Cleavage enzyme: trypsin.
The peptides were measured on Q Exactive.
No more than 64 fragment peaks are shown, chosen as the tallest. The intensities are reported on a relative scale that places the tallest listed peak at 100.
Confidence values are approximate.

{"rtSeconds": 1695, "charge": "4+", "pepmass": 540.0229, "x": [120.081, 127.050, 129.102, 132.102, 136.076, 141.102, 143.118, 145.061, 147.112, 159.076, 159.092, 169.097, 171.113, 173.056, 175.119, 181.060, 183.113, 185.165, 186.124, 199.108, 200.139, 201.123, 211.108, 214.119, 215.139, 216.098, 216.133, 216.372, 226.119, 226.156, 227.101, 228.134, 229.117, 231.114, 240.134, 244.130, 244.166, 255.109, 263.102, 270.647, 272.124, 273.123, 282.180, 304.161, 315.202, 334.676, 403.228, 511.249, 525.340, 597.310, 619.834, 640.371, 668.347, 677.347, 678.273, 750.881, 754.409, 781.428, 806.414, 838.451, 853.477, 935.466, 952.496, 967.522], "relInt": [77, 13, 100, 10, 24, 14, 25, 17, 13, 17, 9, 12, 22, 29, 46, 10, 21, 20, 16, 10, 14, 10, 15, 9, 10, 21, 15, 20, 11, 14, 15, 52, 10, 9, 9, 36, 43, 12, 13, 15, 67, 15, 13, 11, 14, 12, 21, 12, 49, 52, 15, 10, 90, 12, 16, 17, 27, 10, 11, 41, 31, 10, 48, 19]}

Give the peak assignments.
y1 (175.119) | y2 (304.161) | y3 (403.228) | y4^2 (270.647) | y5 (597.310) | y6 (668.347) | y6^2 (334.676) | y7 (781.428) | y8 (838.451) | y9 (952.496) | y12^2 (619.834) | y13^2 (677.347) | y14^2 (750.881) | b2 (173.056) | b3 (272.124) | y9-NH3 (935.466) | b6-H2O (511.249) | a2 (145.061) | a3 (244.130) | int(IG-CO) (143.118) | int(AS) (159.076) | int(IG) (171.113) | int(VE-CO) (201.123) | int(VE-H2O) (211.108) | int(SQ) (216.098) | int(SK) (216.133) | int(VE) (229.117) | int(FD) (263.102) | imm(F) (120.081)

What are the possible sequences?
DGVIGSQFDASKNGIAGHVER
How sure: 0.99